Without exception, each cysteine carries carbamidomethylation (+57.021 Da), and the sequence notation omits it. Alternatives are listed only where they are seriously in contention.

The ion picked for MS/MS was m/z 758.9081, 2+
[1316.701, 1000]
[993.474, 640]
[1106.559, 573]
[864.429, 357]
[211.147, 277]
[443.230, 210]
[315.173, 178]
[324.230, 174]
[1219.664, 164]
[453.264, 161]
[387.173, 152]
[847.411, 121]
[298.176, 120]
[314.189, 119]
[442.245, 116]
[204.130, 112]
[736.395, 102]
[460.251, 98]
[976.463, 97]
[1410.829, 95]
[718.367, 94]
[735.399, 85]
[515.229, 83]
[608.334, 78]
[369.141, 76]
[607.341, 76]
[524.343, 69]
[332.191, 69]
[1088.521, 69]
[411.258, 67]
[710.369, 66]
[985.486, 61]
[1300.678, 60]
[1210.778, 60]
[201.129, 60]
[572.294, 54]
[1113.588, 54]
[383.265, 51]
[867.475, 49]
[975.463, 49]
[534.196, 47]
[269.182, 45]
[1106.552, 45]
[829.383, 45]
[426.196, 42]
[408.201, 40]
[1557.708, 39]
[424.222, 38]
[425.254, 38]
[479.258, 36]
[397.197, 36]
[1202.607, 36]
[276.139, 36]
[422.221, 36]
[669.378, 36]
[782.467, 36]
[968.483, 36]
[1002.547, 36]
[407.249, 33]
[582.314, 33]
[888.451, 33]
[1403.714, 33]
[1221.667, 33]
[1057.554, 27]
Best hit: ISPLLEEQFQQGK [confident, 99%]
Modified residues: none
Formula: C68H109N17O22
Monoisotopic mass: 1515.7933 Da
Explained intensity: 45%
Bond coverage: 8 of 12
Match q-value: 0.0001
Order not shown by the fragments: E7-F9, Q11-K13
Peaks accounted for:
y3	332.191
y4	460.251
y7	864.429
y8	993.474
y9	1106.552
y11	1316.701
y12	1403.714
b3	298.176
b4	411.258
b5	524.343
b9	1057.554
y4-NH3	443.230
y8-H2O	975.463
y9-H2O	1088.521
y10-NH3	1202.607
a4	383.265
int. PLL	324.230
int. PLLEE	582.314
int. PLLEEQ	710.369

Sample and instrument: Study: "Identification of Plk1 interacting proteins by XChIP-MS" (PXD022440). The sample analysed here came from Xenopus laevis. Sample details: material: chromatin immunoprecipitate from sperm nuclei replicated in egg extract; extract: formaldehyde cross-linked chromatin immunoprecipitation, in-gel tryptic digest. The protein sample was treated with trypsin for digestion. Acquisition instrument: TripleTOF 4600.